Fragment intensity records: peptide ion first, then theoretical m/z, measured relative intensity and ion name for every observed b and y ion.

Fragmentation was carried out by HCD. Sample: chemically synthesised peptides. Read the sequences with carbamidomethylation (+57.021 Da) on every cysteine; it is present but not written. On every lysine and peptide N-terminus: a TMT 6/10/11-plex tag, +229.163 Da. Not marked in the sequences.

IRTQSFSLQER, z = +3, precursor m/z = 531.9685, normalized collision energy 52
175.119[100] [y1]
250.181[9] [b2++]
300.705[3] [b3++]
304.162[11] [y2]
343.254[37] [b1]
364.734[5] [b4++]
408.250[20] [b5++]
432.220[15] [y3]
481.785[9] [b6++]
499.355[2] [b2]
525.301[8] [b7++]
545.304[12] [y4]
600.403[18] [b3]
632.336[23] [y5]
779.405[8] [y6]
815.494[3] [b5]
866.437[7] [y7]
962.562[3] [b6]
994.495[3] [y8]
1049.594[2] [b7]
1095.543[3] [y9]

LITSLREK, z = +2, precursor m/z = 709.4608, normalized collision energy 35
343.254[100] [b1]
376.276[59] [y1]
387.755[7] [y4++]
456.338[46] [b2]
457.305[7] [b6++]
481.795[7] [y6++]
505.318[22] [y2]
521.827[11] [b7++]
538.337[7] [y7++]
557.386[17] [b3]
644.418[20] [b4]
661.419[9] [y3]
757.502[7] [b5]
774.503[7] [y4]
861.536[15] [y5]
913.603[9] [b6]
962.583[39] [y6]
1042.646[9] [b7]
1075.667[43] [y7]

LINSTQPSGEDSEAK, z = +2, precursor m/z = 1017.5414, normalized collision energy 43
343.254[100] [b1]
376.276[31] [y1]
447.313[30] [y2]
456.338[36] [b2]
570.381[28] [b3]
576.355[6] [y3]
657.413[15] [b4]
663.387[24] [y4]
758.461[11] [b5]
778.414[6] [y5]
886.520[7] [b6]
907.457[1] [y6]
964.478[5] [y7]
1051.510[3] [y8]
1148.563[12] [y9]

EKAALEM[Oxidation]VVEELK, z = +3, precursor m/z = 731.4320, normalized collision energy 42
358.739[6] [b2++]
359.213[6] [b1]
376.276[44] [y1]
394.258[17] [b3++]
429.776[49] [b4++]
486.318[34] [b5++]
489.360[29] [y2]
550.839[100] [b6++]
618.402[19] [y3]
624.357[24] [b7++]
673.891[4] [b8++]
716.471[3] [b2]
723.426[2] [b9++]
747.445[23] [y4]
787.508[4] [b3]
846.513[14] [y5]
858.545[6] [b4]
945.582[5] [y6]
971.629[4] [b5]
1100.672[6] [b6]

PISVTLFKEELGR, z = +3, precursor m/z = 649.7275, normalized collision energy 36
175.119[100] [y1]
232.140[11] [y2]
345.224[49] [y3]
440.307[28] [b2]
474.267[31] [y4]
480.787[12] [y6++]
527.339[24] [b3]
554.322[15] [y7++]
603.310[15] [y5]
610.864[13] [y8++]
626.407[29] [b4]
661.388[23] [y9++]
672.936[23] [b8++]
710.922[24] [y10++]
727.455[29] [b5]
737.458[54] [b9++]
754.438[57] [y11++]
801.979[83] [b10++]
810.980[30] [y12++]
840.539[24] [b6]
858.521[29] [b11++]
887.032[73] [b12++]
960.568[22] [y6]
1107.636[18] [y7]
1220.720[18] [y8]
1321.768[29] [y9]
1507.868[21] [y11]

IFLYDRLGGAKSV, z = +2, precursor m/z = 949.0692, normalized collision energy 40
343.254[100] [b1]
490.323[74] [b2]
508.824[71] [y8++]
562.376[25] [y3]
603.407[49] [b3]
633.413[8] [y4]
690.435[14] [y5]
747.456[29] [y6]
766.470[20] [b4]
847.014[17] [b11++]
860.540[35] [y7]
881.497[58] [b5]
890.530[11] [b12++]
1016.641[47] [y8]
1037.598[8] [b6]
1131.668[9] [y9]
1407.816[8] [y11]
1554.884[19] [y12]

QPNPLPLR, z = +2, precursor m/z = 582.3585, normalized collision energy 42
175.119[57] [y1]
288.203[2] [y2]
358.229[100] [b1]
385.256[26] [y3]
455.282[3] [b2]
498.340[3] [y4]
569.324[78] [b3]
595.393[26] [y5]
666.377[9] [b4]
709.436[7] [y6]
779.461[16] [b5]
806.488[85] [y7]